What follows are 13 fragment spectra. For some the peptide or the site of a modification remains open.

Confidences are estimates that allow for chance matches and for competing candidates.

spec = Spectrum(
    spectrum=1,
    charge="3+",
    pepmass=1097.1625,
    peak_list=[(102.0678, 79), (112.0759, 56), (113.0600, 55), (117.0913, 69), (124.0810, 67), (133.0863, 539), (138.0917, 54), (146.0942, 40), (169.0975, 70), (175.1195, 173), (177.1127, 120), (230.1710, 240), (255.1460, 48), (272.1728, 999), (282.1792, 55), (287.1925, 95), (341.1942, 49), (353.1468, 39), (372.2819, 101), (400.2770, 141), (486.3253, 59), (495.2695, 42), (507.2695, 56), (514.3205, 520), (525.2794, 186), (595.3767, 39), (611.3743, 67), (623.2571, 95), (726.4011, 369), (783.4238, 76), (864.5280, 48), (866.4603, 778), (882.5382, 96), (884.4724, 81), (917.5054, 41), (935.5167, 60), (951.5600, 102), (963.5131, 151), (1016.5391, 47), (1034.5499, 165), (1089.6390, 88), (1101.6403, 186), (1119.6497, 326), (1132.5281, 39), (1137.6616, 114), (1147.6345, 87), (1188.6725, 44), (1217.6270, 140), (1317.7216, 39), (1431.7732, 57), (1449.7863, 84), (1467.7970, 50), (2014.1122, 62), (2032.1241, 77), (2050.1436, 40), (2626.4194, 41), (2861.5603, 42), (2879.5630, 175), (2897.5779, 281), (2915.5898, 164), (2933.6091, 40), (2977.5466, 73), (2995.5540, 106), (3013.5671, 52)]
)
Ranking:
* [TMT6plex]-GLNPDGT[Phospho]PALS[Phospho]TLGGFS[Phospho]PASK[TMT6plex]PSS[Phospho]PR (prob. 0.35)
* [TMT6plex]-GLNPDGT[Phospho]PALST[Phospho]LGGFS[Phospho]PASK[TMT6plex]PSS[Phospho]PR (prob. 0.30)
* [TMT6plex]-GLNPDGT[Phospho]PALSTLGGFS[Phospho]PAS[Phospho]K[TMT6plex]PSS[Phospho]PR (prob. 0.20)
Fragment annotation for the leading candidate:
internal-PA	169.10
y1	175.12
cleaved tag	230.17
y2-NH3	255.15
y2	272.17
b1	287.19
y3-H3PO4	341.19
a2	372.28
b2	400.28
a3	486.33
b3	514.32
y5-H3PO4	525.28
b4	611.37
y5	623.26
b5	726.40
b6	783.42
b7-H3PO4	866.46
y6-H3PO4	882.54
b8-H3PO4	963.51
b9-H3PO4	1034.55
b9	1132.53
y9-H3PO4	1137.66
b10-H3PO4	1147.63
y9-H2O	1217.63

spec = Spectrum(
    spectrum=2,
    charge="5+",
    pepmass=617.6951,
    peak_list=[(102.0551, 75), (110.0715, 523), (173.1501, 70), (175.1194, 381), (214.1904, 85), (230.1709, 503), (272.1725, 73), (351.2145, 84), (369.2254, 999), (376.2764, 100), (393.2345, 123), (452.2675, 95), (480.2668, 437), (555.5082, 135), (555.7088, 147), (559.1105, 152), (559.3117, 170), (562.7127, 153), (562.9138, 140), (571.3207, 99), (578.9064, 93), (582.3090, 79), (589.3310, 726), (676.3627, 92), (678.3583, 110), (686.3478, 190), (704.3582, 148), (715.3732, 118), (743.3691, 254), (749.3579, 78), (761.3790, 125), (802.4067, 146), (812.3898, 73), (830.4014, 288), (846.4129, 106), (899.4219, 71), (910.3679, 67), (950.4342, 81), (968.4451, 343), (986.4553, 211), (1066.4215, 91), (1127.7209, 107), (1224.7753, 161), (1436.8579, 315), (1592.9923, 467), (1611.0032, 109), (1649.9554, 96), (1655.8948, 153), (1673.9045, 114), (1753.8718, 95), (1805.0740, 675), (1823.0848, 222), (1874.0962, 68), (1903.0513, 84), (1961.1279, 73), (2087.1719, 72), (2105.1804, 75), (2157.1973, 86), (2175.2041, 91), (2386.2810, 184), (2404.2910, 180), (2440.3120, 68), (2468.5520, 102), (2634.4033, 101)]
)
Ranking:
* [TMT6plex]-YSHSGS[Phospho]SS[Phospho]PDTK[TMT6plex]VK[TMT6plex]PET[Phospho]PPR (prob. 0.70)
* [TMT6plex]-YSHSGSS[Phospho]S[Phospho]PDTK[TMT6plex]VK[TMT6plex]PET[Phospho]PPR (prob. 0.20)
* [TMT6plex]-YSHSGS[Phospho]S[Phospho]SPDTK[TMT6plex]VK[TMT6plex]PET[Phospho]PPR (prob. 0.10)
Fragment annotation for the leading candidate:
immonium E	102.06
immonium H	110.07
y1	175.12
cleaved tag	230.17
y2	272.17
y3-H2O	351.21
y3	369.23
b1	393.23
a2	452.27
b2	480.27
a3	589.33
a4	676.36
y6-H3PO4	678.36
b4-H2O	686.35
b4	704.36
b5-H2O	743.37
b5	761.38
b6-H3PO4	830.40
b6-H2O	910.37
internal-PDTK[TMT6plex]VK[TMT6plex]	1127.72
y10-H3PO4	1592.99
y12-H3PO4	1805.07
y12	1903.05

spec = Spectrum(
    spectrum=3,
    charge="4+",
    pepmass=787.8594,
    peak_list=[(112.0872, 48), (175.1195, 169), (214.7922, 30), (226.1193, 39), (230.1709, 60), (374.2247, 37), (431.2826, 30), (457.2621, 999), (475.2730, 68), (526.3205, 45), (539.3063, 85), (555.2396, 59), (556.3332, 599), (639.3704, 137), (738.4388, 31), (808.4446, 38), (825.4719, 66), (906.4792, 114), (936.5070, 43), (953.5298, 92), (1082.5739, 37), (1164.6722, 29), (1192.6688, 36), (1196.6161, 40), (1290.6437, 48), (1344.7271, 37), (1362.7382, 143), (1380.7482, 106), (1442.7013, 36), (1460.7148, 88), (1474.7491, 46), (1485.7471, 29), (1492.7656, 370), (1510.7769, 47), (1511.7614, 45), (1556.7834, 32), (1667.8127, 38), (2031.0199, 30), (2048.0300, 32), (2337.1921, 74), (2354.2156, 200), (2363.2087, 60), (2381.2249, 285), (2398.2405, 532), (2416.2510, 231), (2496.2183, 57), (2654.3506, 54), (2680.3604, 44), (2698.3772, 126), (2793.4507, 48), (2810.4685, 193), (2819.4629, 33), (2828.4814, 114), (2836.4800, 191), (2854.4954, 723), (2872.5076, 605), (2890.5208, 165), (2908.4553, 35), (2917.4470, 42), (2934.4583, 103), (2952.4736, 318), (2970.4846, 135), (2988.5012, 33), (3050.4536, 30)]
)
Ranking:
* [TMT6plex]-SGT[Phospho]PPRQGSITS[Phospho]PQANEQSVT[Phospho]PQRR (prob. 0.90)
Fragment annotation:
immonium R-NH3	112.09
y1	175.12
cleaved tag	230.17
b2	374.22
b3-H3PO4	457.26
y4-NH3	539.31
b3	555.24
y4	556.33
y5-H3PO4	639.37
y6-H3PO4	738.44
y7-H3PO4	825.47
y8-H3PO4	953.53
y9-H3PO4	1082.57
b10-H3PO4	1192.67
y10-H3PO4	1196.62
b10	1290.64
b12-H3PO4	1460.71
y13-H3PO4	1492.77
y22-H3PO4	2496.22

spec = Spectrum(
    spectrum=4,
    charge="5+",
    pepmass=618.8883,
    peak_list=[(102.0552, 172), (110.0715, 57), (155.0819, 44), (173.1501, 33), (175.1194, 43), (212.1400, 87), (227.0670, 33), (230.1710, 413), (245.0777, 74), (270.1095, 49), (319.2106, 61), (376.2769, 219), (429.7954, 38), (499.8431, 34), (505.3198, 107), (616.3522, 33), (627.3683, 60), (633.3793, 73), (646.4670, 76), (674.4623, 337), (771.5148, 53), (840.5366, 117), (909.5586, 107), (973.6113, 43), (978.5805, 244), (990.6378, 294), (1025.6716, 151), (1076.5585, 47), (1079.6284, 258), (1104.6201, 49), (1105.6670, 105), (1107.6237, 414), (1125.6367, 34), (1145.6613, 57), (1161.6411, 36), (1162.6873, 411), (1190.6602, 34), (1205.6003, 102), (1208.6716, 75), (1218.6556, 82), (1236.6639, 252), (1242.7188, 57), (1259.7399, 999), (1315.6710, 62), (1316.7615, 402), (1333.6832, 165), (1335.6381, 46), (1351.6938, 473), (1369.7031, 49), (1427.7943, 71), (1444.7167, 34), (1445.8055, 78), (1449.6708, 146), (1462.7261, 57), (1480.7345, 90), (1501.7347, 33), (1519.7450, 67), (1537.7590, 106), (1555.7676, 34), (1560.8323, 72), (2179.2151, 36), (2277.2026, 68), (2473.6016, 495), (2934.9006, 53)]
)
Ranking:
* [TMT6plex]-SK[TMT6plex]PS[Phospho]S[Phospho]S[Phospho]EEDEGPGDK[TMT6plex]QEK[TMT6plex] (prob. 0.95)
Fragment annotation:
immonium E	102.06
internal-GP	155.08
internal-ED-H2O	227.07
cleaved tag	230.17
internal-ED	245.08
internal-PGD	270.11
y1	376.28
y2	505.32
y3-NH3	616.35
internal-PGDK[TMT6plex]	627.37
y3	633.38
a2	646.47
b2	674.46
b3	771.51
b4-H3PO4	840.54
y4-NH3	973.61
y4	990.64
y5	1105.67
y6-NH3	1145.66
y6	1162.69
y7-NH3	1242.72
y7	1259.74
y8	1316.76
y9-H2O	1427.79
y9	1445.81
y10	1560.83

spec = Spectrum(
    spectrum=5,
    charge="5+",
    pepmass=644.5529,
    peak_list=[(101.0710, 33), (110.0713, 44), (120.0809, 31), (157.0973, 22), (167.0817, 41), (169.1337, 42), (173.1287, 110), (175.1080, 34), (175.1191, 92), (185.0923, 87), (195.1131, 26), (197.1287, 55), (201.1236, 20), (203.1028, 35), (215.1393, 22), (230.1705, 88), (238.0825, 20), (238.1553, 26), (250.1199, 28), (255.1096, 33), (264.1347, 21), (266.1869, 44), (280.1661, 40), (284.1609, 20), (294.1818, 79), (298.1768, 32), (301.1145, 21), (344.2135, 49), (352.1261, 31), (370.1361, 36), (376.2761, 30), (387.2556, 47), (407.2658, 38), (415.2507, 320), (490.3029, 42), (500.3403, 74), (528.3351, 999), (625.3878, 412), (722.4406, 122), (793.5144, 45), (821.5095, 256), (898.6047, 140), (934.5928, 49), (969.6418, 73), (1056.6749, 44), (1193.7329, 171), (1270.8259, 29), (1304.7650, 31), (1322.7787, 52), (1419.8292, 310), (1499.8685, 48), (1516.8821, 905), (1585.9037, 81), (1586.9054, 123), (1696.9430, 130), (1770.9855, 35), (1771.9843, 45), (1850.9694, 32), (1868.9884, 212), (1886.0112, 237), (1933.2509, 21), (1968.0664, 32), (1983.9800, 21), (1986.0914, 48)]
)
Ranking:
* [TMT6plex]-NALPPVLTTVN[Deamidated]GQS[Phospho]PPEHSAPAK[TMT6plex]VVR (prob. 0.90)
Fragment annotation:
immonium Q	101.07
immonium H	110.07
internal-PV-CO	169.13
internal-TV-CO	173.13
internal-TT-CO	175.11
y1	175.12
internal-TT-H2O	185.09
internal-PP	195.11
internal-PV	197.13
internal-TV	201.12
internal-TT	203.10
internal-LT	215.14
cleaved tag	230.17
internal-PPV	294.18
internal-N[Deamidated]GQ	301.11
b1	344.21
a2	387.26
internal-LPPV	407.27
b2	415.25
a3	500.34
b3	528.34
b4	625.39
b5	722.44
a6	793.51
b6	821.51
y6	898.60
b7	934.59
y7	969.64
y8	1056.67
y9	1193.73
y10-H2O	1304.77
y10	1322.78
y11	1419.83
y12	1516.88
y13-H3PO4	1585.90
y13-H3PO4 isotope	1586.91
y15-H3PO4	1770.99
y15-H3PO4 isotope	1771.98
y16-H3PO4	1886.01
y16	1983.98

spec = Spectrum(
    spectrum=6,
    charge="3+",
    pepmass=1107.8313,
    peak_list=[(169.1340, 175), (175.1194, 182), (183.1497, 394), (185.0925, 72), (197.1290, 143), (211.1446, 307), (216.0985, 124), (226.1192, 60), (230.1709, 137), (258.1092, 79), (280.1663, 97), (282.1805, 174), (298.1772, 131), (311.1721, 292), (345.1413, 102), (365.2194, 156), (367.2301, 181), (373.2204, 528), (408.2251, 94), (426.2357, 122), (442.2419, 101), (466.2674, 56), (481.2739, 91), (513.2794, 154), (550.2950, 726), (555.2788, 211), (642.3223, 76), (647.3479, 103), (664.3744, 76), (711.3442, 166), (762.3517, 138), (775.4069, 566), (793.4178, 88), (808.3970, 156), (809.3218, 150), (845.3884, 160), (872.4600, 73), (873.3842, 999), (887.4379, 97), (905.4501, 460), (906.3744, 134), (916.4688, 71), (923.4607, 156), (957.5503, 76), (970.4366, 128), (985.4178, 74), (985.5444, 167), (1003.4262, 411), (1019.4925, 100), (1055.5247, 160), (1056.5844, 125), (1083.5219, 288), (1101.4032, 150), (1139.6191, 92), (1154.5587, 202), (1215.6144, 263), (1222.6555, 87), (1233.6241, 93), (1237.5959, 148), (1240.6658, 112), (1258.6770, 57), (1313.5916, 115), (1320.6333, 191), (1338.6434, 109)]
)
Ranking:
* [TMT6plex]-HGGS[Phospho]PQPLATTPLSQEPVNPPS[Phospho]EAS[Phospho]PTR (prob. 0.95)
Fragment annotation:
internal-PV-CO	169.13
y1	175.12
internal-PL-CO	183.15
internal-PV	197.13
internal-PL	211.14
internal-SQ	216.10
internal-PQ	226.12
cleaved tag	230.17
internal-QE	258.11
internal-PLS-H2O	280.17
internal-PLA	282.18
internal-PLS	298.18
internal-PVN	311.17
internal-SQE	345.14
b1	367.23
y3	373.22
internal-PVNP	408.23
internal-PLSQ	426.24
y4-H3PO4	442.24
b3	481.27
y5-H3PO4	513.28
b4-H3PO4	550.30
internal-PLSQE	555.28
y6-H3PO4	642.32
b5-H3PO4	647.35
b6-H3PO4	775.41
y7-H3PO4	809.32
a6	845.39
b7-H3PO4	872.46
b6	873.38
y8-H3PO4	906.37
b7	970.44
b8-H3PO4	985.54
y9-H3PO4	1003.43
a8	1055.52
b9-H3PO4	1056.58
b8	1083.52
y9	1101.40
b9	1154.56
b10-H2O	1237.60
b11-H3PO4	1258.68
y12-H3PO4	1313.59
b11-H2O	1338.64

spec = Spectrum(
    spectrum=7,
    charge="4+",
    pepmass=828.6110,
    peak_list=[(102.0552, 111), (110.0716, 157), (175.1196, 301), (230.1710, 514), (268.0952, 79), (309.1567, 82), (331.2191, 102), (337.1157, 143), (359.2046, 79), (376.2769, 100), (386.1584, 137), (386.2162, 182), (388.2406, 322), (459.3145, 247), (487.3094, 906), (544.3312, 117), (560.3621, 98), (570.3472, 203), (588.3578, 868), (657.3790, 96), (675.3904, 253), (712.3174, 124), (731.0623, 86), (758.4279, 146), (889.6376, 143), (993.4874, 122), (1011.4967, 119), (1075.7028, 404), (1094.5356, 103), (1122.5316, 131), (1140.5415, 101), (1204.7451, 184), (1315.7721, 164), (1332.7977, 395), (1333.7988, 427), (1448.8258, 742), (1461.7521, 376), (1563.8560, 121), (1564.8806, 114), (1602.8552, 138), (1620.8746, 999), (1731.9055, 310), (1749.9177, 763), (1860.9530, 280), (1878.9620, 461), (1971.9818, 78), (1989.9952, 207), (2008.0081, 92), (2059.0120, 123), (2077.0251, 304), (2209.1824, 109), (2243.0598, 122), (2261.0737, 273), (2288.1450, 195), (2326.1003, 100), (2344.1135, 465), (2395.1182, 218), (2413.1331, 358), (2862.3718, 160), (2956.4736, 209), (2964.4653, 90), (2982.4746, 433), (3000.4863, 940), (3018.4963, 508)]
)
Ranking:
* [TMT6plex]-TGVTST[Phospho]S[Phospho]DS[Phospho]EEEGDDQEGEK[TMT6plex]K[TMT6plex]R (prob. 0.90)
Fragment annotation:
immonium E	102.06
y1	175.12
cleaved tag	230.17
b1	331.22
b2	388.24
a3	459.31
b3	487.31
internal-GEK[TMT6plex]	544.33
a4	560.36
b4-H2O	570.35
b4	588.36
b5-H2O	657.38
b5	675.39
b6-H3PO4	758.43
y3	889.64
y5	1075.70
y6	1204.75
y7-NH3	1315.77
y7	1332.80
y7 isotope	1333.80
y10-NH3	1602.86
y11-NH3	1731.91
y12-NH3	1860.95
y13-NH3	1990.00

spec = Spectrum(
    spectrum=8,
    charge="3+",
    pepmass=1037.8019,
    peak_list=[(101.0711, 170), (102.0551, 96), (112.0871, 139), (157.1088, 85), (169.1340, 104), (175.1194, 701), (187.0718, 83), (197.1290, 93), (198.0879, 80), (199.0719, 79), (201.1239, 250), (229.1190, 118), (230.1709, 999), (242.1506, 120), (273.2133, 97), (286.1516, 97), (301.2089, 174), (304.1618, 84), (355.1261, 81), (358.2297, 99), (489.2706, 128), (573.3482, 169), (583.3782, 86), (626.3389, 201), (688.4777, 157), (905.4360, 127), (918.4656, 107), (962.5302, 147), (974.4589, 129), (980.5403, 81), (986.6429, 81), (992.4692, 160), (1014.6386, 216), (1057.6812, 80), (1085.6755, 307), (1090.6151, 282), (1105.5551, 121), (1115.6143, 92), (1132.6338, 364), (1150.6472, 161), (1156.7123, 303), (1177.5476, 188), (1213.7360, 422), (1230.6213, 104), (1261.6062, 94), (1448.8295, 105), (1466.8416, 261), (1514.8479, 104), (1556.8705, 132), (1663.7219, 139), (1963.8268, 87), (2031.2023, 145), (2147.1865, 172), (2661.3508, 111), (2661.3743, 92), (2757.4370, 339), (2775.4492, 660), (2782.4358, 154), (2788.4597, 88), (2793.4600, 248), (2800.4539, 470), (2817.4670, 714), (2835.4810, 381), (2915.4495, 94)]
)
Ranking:
* [TMT6plex]-AGMSSNQSIS[Phospho]S[Phospho]PVLDAVPRTPS[Phospho]RER (prob. 0.30)
* [TMT6plex]-AGMSSNQSISS[Phospho]PVLDAVPRT[Phospho]PS[Phospho]RER (prob. 0.25)
* [TMT6plex]-AGMSSNQSIS[Phospho]S[Phospho]PVLDAVPRT[Phospho]PSRER (prob. 0.10)
* [TMT6plex]-AGMSSNQSIS[Phospho]SPVLDAVPRT[Phospho]PS[Phospho]RER (prob. 0.10)
Fragment annotation for the leading candidate:
immonium Q	101.07
immonium E	102.06
immonium R-NH3	112.09
y1-H2O	157.11
y1	175.12
cleaved tag	230.17
a1	273.21
y2-H2O	286.15
b1	301.21
y2	304.16
b2	358.23
b3	489.27
y5-H3PO4	626.34
b7	905.44
b8-H2O	974.46
y8-H3PO4	980.54
b8	992.47
b9	1105.56
y10-H3PO4	1150.65
y10-H2O	1230.62

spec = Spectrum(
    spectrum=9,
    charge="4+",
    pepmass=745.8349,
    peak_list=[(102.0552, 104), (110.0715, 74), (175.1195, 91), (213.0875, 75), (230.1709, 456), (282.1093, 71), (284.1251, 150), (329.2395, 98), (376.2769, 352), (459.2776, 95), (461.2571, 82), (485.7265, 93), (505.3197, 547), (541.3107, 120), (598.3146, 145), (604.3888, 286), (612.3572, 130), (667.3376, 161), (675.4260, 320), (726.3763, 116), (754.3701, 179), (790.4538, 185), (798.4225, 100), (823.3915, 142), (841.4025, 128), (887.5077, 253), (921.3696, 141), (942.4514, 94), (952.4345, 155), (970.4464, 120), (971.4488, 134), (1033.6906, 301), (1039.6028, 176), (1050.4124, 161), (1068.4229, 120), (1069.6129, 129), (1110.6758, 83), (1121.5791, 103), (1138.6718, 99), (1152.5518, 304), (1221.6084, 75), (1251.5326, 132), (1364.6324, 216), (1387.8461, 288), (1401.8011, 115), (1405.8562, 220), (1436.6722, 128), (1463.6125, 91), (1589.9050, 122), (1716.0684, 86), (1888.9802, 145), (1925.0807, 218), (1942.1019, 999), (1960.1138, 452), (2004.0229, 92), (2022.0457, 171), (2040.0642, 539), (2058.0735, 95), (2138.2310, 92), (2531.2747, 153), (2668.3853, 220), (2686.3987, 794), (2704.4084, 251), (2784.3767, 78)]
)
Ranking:
* [TMT6plex]-VVS[Phospho]DADDS[Phospho]DS[Phospho]DAVSDK[TMT6plex]SGK[TMT6plex]R (prob. 0.55)
* [TMT6plex]-VVS[Phospho]DADDS[Phospho]DSDAVS[Phospho]DK[TMT6plex]SGK[TMT6plex]R (prob. 0.25)
Fragment annotation for the leading candidate:
y1	175.12
cleaved tag	230.17
b1	329.24
b4-H3PO4	612.36
b6-H3PO4	798.42
y5	1033.69
y9-H2O	1387.85
y9	1405.86
y11-H3PO4	1589.91

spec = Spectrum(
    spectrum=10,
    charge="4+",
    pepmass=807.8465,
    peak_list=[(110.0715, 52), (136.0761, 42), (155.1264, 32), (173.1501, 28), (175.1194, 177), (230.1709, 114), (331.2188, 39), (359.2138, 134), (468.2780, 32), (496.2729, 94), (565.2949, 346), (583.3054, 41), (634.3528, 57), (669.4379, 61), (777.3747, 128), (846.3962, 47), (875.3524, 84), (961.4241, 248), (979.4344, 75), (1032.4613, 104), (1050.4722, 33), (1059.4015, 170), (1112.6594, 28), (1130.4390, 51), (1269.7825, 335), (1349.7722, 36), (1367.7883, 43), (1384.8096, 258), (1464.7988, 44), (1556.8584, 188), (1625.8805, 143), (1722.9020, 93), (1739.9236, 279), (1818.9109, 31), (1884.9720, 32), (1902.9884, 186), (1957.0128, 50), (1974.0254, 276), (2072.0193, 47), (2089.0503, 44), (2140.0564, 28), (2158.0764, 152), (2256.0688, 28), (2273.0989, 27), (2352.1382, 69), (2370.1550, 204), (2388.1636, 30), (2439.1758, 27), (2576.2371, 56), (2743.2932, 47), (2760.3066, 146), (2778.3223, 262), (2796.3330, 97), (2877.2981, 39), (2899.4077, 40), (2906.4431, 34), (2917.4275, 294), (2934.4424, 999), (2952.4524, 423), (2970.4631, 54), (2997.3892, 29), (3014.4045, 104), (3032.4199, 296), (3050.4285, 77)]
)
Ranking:
* [TMT6plex]-EHS[Phospho]PDS[Phospho]DAYNS[Phospho]GDDK[TMT6plex]NEK[TMT6plex]HR (prob. 0.90)
* [TMT6plex]-EHS[Phospho]PDSDAY[Phospho]NS[Phospho]GDDK[TMT6plex]NEK[TMT6plex]HR (prob. 0.05)
Fragment annotation for the leading candidate:
immonium H	110.07
immonium Y	136.08
y1	175.12
cleaved tag	230.17
a1	331.22
b1	359.21
a2	468.28
b2	496.27
b3-H3PO4	565.29
y3	669.44
b5-H3PO4	777.37
b5	875.35
b7-H3PO4	1059.40
b8-H3PO4	1130.44
y6	1269.78
y7-NH3	1367.79
y7	1384.81
y9	1556.86
y10-H3PO4	1625.88
y11-H3PO4	1739.92
y12-H3PO4	1902.99
y13-H3PO4	1974.03
y13	2072.02
y14-H3PO4	2089.05
y15-H3PO4	2256.07

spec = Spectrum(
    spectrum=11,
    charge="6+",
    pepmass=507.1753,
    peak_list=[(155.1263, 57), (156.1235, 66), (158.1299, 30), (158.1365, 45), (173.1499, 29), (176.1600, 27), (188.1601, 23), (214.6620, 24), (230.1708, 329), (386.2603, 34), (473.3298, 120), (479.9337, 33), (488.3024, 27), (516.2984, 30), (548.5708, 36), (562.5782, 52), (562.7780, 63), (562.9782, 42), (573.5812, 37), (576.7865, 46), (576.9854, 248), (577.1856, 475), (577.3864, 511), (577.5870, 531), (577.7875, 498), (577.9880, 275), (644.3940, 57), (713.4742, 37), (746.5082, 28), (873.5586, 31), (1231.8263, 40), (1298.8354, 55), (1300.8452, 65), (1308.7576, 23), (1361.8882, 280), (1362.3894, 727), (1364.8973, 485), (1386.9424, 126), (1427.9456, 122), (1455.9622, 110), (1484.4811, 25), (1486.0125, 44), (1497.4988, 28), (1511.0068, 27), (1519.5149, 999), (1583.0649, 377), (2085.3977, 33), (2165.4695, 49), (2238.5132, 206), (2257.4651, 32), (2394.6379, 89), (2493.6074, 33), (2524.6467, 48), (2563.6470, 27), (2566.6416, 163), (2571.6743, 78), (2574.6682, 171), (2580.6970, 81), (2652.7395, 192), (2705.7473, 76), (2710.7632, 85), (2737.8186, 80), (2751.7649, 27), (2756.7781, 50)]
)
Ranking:
* AGGTK[TMT6plex]PK[TMT6plex]K[TMT6plex]PVGAAK[TMT6plex]K[TMT6plex]PK[TMT6plex] (prob. 0.90)
Fragment annotation:
cleaved tag	230.17
y2	473.33
b5	644.39
y7	1386.94
b8	1455.96
y8	1486.01
parent++	1519.51
y9	1583.06
y12	2394.64

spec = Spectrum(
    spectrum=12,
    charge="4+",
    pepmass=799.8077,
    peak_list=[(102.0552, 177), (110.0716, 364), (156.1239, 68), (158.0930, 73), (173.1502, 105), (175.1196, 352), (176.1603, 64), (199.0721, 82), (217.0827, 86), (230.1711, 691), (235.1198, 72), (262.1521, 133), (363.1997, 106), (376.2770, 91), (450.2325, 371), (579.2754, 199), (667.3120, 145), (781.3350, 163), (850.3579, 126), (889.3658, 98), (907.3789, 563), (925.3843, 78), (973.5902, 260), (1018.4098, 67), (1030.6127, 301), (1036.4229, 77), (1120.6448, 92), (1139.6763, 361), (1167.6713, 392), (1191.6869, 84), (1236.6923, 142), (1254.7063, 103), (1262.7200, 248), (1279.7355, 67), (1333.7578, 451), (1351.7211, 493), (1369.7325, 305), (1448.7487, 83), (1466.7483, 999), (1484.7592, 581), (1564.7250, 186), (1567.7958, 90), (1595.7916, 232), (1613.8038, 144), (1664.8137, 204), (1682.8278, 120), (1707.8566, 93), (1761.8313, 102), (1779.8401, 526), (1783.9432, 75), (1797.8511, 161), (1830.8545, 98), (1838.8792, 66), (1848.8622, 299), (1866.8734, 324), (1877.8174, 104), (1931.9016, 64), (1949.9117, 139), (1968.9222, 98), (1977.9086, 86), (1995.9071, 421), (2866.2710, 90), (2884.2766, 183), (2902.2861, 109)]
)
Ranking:
* [TMT6plex]-WK[TMT6plex]AEGHSDDES[Phospho]DS[Phospho]EGS[Phospho]DSESTSR (prob. 0.85)
* [TMT6plex]-WK[TMT6plex]AEGHS[Phospho]DDESDS[Phospho]EGS[Phospho]DSESTSR (prob. 0.05)
Fragment annotation for the leading candidate:
immonium E	102.06
immonium H	110.07
y1-NH3	158.09
y1	175.12
internal-SE-H2O	199.07
internal-SE	217.08
cleaved tag	230.17
y2	262.15
y3	363.20
y4	450.23
y5	579.28
y7	781.34
y8-H3PO4	850.36
y9-H3PO4	907.38
b4	973.59
b5	1030.61
y10-H3PO4	1036.42
a6	1139.68
b6	1167.67
b7-H2O	1236.69
b7	1254.71
b8-H2O	1351.72
b8	1369.73
b9-H2O	1466.75
b9	1484.76
b10-H2O	1595.79
b10	1613.80
b11-H3PO4	1682.83
b12-H3PO4	1797.85
b12-H2O	1877.82

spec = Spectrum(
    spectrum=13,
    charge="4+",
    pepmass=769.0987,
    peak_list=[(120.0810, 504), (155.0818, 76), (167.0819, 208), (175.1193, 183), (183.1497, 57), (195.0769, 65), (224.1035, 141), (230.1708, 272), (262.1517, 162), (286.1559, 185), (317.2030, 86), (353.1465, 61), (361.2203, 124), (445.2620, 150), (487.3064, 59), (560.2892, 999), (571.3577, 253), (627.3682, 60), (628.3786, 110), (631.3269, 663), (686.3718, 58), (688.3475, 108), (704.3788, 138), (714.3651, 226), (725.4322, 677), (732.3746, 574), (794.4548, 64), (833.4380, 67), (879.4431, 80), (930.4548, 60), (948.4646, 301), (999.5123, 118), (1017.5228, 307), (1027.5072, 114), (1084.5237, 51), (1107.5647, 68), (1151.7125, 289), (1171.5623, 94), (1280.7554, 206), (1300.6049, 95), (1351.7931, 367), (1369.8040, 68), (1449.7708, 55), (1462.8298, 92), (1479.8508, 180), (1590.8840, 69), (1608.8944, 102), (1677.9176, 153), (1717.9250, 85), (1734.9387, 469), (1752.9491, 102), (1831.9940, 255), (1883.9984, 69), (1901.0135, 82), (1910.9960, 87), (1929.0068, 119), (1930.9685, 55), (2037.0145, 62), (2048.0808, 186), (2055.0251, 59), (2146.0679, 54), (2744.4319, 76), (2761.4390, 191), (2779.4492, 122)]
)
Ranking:
* [TMT6plex]-SQDATFS[Phospho]PGS[Phospho]EQAEK[TMT6plex]S[Phospho]PGPIVSR (prob. 0.98)
Fragment annotation:
immonium F	120.08
internal-PG	155.08
y1	175.12
cleaved tag	230.17
y2	262.15
b1	317.20
y3	361.22
b2	445.26
internal-EK[TMT6plex]	487.31
b3	560.29
y5	571.36
y6	628.38
b4	631.33
a5	704.38
b5-H2O	714.37
y7	725.43
b5	732.37
y8-H3PO4	794.45
b6	879.44
b7-H3PO4	948.46
y9-H3PO4	1151.71
y10-H3PO4	1280.76
y11-H3PO4	1351.79
y11	1449.77
y12-H3PO4	1479.85
y13-H3PO4	1608.89

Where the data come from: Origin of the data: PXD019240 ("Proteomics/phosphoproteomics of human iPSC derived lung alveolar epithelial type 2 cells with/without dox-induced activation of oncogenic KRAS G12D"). Sample origin: Homo sapiens. Proteins were proteolysed with trypsin. Run on Q Exactive HF-X. The software merged each recognised isotope cluster into one peak at charge 1.